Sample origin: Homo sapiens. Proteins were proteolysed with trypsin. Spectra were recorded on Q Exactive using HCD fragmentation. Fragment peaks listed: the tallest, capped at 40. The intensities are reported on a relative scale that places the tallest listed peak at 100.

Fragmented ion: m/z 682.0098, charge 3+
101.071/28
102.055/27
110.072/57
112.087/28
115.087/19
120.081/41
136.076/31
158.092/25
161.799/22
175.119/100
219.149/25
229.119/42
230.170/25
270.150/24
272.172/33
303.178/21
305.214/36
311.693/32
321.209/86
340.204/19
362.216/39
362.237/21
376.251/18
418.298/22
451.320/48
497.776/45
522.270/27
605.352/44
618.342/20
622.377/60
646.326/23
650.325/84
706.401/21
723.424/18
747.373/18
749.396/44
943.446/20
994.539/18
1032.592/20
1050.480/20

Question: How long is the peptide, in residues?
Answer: It contains 16 residues.

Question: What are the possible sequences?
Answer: (+304.21)-GC(+57.02)QVEGDAAETPPRPR 0.99

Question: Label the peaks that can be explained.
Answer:
101.071 → imm Q
102.055 → imm E
112.087 → imm R-NH3
158.092 → y1-NH3
175.119 → y1
229.119 → int(VE)
272.172 → y2
303.178 → y5-NH3²⁺
305.214 → cleaved tag
311.693 → y5²⁺
362.216 → y6²⁺
362.237 → b1
497.776 → y9²⁺
522.270 → b2
605.352 → y5-NH3
622.377 → y5
650.325 → b3
706.401 → y6-NH3
723.424 → y6
749.396 → b4
994.539 → y9
1050.480 → b7

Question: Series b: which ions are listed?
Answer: b1, b2, b3, b4 and b7.

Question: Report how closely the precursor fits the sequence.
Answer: The theoretical value, m/z 682.0116, yields a relative error of -2.6 ppm.

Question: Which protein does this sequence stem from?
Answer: Dual specificity mitogen-activated protein kinase kinase 1 (MAP2K1, Q02750), residues 276 to 291.

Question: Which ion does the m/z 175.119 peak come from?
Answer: The m/z 175.119 peak is y1, meaning the last residue (R), charge 1+.